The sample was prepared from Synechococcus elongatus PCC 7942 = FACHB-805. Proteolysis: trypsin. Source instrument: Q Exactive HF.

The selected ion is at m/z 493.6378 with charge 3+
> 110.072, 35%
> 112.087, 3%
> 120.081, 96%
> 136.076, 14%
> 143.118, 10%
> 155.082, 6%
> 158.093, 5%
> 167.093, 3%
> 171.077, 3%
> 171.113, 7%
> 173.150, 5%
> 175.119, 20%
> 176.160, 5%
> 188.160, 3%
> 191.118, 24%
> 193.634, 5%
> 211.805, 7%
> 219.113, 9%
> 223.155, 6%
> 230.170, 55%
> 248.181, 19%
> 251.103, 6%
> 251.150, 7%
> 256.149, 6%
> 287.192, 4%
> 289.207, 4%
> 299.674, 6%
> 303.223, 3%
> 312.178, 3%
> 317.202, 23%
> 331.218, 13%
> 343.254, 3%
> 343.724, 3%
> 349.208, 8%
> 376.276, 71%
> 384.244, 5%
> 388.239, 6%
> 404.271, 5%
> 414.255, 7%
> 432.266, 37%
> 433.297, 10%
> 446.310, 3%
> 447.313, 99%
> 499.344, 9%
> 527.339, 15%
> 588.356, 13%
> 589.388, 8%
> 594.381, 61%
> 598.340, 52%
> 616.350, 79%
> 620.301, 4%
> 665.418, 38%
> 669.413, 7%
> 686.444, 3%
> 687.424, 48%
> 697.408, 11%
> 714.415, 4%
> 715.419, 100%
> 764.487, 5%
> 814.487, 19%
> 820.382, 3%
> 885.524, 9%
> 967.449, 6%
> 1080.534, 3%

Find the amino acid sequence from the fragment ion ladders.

Charge 3+ and m/z 493.6378 put the neutral mass of the precursor at 1477.892 Da.

Stepping through the y ions from the C-terminus, beginning from water plus a proton (19.018):
y1 376.276: +357.258 = K(+229.16)
y2 447.313: +71.037 = A
y3 594.381: +147.068 = F
y4 665.418: +71.037 = A
y5 764.487: +99.069 = V
The gap from the last y ion to the whole peptide (MH+) is 714.41, which corresponds to a gap, left open

b-ion ladder, read starting at the N-terminus, from a single proton (1.007):
b1 331.218: +330.211 = T with the terminal +229.16
b2 432.266: +101.048 = T
b4 616.350: +184.084 = a gap that could be P + S
b5 715.419: +99.069 = V
b6 814.487: +99.068 = V
b7 885.524: +71.037 = A
Step from the last b ion to MH+ less water: 575.36 = a gap, left open

What the steps support is (tmt)-TT<gap 184.084>VVAFAK(tmt); they leave the rest open.

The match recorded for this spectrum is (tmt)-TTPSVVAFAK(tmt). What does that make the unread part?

Gap 184.084 -> PS (184.085)
The peptide's calculated mass is 1477.891 Da.

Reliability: 0.99
Identified fragments:
715.419 b5
447.313 y2
120.081 Imm-F
616.350 b4
376.276 y1
594.381 y3
230.170 intact tag
598.340 b4-H2O
687.424 a5
665.418 y4
432.266 b2
191.118 internal AF-CO
814.487 b6
588.356 a4
331.218 b1
697.408 b5-H2O
143.118 internal VA-CO
219.113 internal AF
885.524 b7
171.113 internal VA
414.255 b2-H2O
404.271 a2
764.487 y5
303.223 a1